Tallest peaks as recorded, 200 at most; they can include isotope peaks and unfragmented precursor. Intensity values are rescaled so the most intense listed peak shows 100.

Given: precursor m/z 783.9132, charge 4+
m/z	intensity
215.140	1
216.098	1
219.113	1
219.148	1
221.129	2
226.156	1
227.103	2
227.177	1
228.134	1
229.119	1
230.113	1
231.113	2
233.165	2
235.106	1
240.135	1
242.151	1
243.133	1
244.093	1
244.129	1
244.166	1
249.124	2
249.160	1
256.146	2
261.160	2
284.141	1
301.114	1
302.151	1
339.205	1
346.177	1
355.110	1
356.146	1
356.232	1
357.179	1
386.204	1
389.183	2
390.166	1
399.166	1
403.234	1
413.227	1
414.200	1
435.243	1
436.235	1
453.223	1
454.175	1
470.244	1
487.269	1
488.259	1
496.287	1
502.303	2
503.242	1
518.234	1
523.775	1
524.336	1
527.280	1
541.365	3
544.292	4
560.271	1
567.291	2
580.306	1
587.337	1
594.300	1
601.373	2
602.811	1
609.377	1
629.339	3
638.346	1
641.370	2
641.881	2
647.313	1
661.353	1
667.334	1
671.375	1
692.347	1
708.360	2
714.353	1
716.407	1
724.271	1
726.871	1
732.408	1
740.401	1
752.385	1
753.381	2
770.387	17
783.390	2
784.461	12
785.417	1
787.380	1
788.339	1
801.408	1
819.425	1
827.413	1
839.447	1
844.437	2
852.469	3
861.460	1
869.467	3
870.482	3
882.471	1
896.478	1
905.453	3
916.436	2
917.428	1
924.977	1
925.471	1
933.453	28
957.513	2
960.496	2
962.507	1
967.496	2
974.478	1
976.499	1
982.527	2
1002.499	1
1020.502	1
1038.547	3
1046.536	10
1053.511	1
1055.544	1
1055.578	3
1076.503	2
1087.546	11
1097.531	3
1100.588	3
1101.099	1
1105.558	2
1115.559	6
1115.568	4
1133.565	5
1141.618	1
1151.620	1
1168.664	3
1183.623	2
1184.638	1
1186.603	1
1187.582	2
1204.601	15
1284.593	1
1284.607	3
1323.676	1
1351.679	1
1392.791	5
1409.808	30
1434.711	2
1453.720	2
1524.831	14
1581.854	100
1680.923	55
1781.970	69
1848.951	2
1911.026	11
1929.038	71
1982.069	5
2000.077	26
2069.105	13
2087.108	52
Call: KLNMGPEYLSAFTVGDQLLWGAAEPLRR, 99%
Mods: none | Theoretical neutral mass: 3131.6226 Da | Error: +0.3 ppm | Explained intensity: 78% | Cleavages seen: 16 of 27 | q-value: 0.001 | Organism: Enterobacter cloacae | Measured neutral mass: 3131.624 Da | Residues whose order the peaks leave open: K1-N3, P6-E7, W20-R28
Peak assignments: 1055.58 y9 | 1168.66 y10 | 641.37 y11^2 | 1409.81 y12 | 1524.83 y13 | 1581.85 y14 | 1680.92 y15 | 1781.97 y16 | 1929.04 y17 | 2000.08 y18 | 2087.11 y19 | 356.23 b3 | 487.27 b4 | 544.29 b5 | 770.39 b7 | 933.45 b8 | 1046.54 b9 | 523.78 b9^2 | 1133.57 b10 | 567.29 b10^2 | 1204.60 b11 | 602.81 b11^2 | 1351.68 b12 | 726.87 b13^2 | 524.34 y4-17 | 852.47 y8-17 | 1038.55 y9-17 | 1911.03 y17-18 | 1982.07 y18-18 | 2069.11 y19-18 | 339.21 b3-17 | 470.24 b4-17 | 752.39 b7-18 | 1115.56 b10-18 | 1186.60 b11-18 | 1187.58 b11-17 | 667.33 b12-18^2 | 1434.71 b13-18 | 974.48 b18-17^2 | 905.45 a8 | 1323.68 a12 | 216.10 int. DQ-28 | 219.11 int. AF | 221.13 int. FT-28 | 227.10 int. PE | 227.18 int. LL | 228.13 int. LN | 231.11 int. FT-18 | 242.15 int. QL | 244.09 int. DQ | 249.12 int. FT | 301.11 int. GDQ | 357.18 int. DQL | 390.17 int. PEY | 414.20 int. GDQL | 496.29 int. EPLR

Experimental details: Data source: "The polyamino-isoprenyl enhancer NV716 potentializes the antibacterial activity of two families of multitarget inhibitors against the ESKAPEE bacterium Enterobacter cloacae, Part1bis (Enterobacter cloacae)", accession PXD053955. The material is from Enterobacter cloacae. Experimental condition: strain: ATCC 23355; material: cell lysate; extract: streptavidin enrichment of click-labelled proteins. Proteolytic enzyme: trypsin. Which instrument? Q Exactive Plus. Multiply charged fragments may be listed at their singly charged m/z, since the data were charge-deconvoluted.